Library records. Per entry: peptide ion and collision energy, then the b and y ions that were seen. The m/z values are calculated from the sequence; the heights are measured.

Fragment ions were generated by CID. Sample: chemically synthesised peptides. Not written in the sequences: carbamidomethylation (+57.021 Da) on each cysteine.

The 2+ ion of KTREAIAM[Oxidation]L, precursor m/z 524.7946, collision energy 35
230.150 3 b2
258.150 1 b4^2
279.137 189 y2
350.174 196 y3
350.211 196 b6^2
385.730 67 b7^2
386.251 86 b3
410.223 36 y7^2
459.247 999 b8^2
460.747 11 y8^2
463.258 26 y4
534.296 9 y5
586.331 85 b5
663.338 16 y6
699.415 443 b6
770.452 320 b7
819.439 45 y7
917.487 20 b8
920.487 189 y8

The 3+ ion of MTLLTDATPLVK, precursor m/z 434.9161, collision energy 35
147.113 78 y1
180.136 1 y3^2
228.663 48 y4^2
233.095 999 b2
246.181 19 y2
279.186 13 y5^2
314.705 10 y6^2
346.180 129 b3
359.265 11 y3
372.219 14 y7^2
422.742 67 y8^2
456.318 83 y4
459.264 229 b4
479.284 6 y9^2
535.826 247 y10^2
557.366 43 y5
560.311 101 b5
586.350 16 y11^2
628.403 22 y6
675.338 65 b6
743.430 7 y7
746.375 12 b7
844.477 1 y8
847.423 4 b8

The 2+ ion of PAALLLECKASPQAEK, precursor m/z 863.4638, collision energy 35
240.134 7 b3
276.155 30 y2
347.193 141 y3
353.218 321 b4
466.302 500 b5
475.251 39 y4
509.753 13 y9^2
534.299 45 b10^2
572.304 901 y5
574.274 37 y10^2
579.386 346 b6
626.342 28 b12^2
630.816 38 y11^2
659.336 743 y6
687.358 70 y12^2
690.371 73 b13^2
708.429 358 b7
725.890 78 b14^2
730.373 648 y7
743.900 161 y13^2
790.411 177 b15^2
814.937 119 y15^2
858.468 23 y8
868.460 93 b8
996.555 283 b9
1018.499 806 y9
1067.592 519 b10
1147.541 951 y10
1154.624 999 b11
1251.677 25 b12
1260.625 882 y11
1373.709 381 y12
1379.735 148 b13
1450.772 117 b14
1486.793 55 y13
1557.830 18 y14
1579.815 56 b15
1628.868 4 y15

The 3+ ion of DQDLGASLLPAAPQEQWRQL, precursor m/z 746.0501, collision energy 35
244.093 15 b2
260.160 19 y2
359.120 26 b3
416.262 52 y3
430.225 10 y6^2
472.204 37 b4
494.254 17 y7^2
529.225 22 b5
542.780 101 y8^2
578.299 89 y9^2
600.262 75 b6
602.341 65 y4
662.344 999 y11^2
687.294 75 b7
718.886 385 y12^2
730.399 84 y5
775.428 39 y13^2
800.378 102 b8
818.944 122 y14^2
854.462 44 y15^2
859.442 82 y6
882.973 81 y16^2
913.463 424 b9
939.515 208 y17^2
987.501 64 y7
988.995 135 b18^2
997.029 290 y18^2
1010.515 49 b10
1053.024 102 b19^2
1061.058 28 y19^2
1081.552 30 b11
1084.553 70 y8
1152.589 65 b12
1155.591 27 y9
1226.628 3 y10
1249.642 9 b13
1323.680 17 y11
1377.701 8 b14
1506.743 2 b15
1634.802 2 b16

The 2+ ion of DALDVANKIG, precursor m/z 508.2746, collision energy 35
187.071 20 b2
189.123 32 y2
300.155 36 b3
301.187 4 y6^2
317.218 25 y3
358.701 1 y7^2
431.261 36 y4
470.759 999 b9^2
502.298 5 y5
514.251 46 b5
585.288 39 b6
601.367 44 y6
699.331 28 b7
716.394 80 y7
827.426 680 b8
829.478 20 y8
900.515 1 y9
940.510 5 b9

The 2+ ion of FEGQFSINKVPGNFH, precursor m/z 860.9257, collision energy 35
277.118 16 b2
303.145 29 y2
334.140 11 b3
417.188 43 y3
462.198 27 b4
474.210 24 y4
513.280 3 y9^2
526.264 12 b9^2
571.262 999 y5
609.267 23 b5
624.325 3 b11^2
630.330 17 y11^2
670.331 112 y6
694.359 10 y12^2
696.299 14 b6
709.857 12 b13^2
722.870 205 y13^2
783.391 53 b14^2
787.392 6 y14^2
798.426 57 y7
809.383 31 b7
912.469 130 y8
923.426 20 b8
1025.553 52 y9
1051.521 90 b9
1112.585 114 y10
1150.589 929 b10
1247.642 19 b11
1259.653 65 y11
1304.663 13 b12
1387.712 1 y12
1418.706 42 b13
1444.733 5 y13
1565.775 95 b14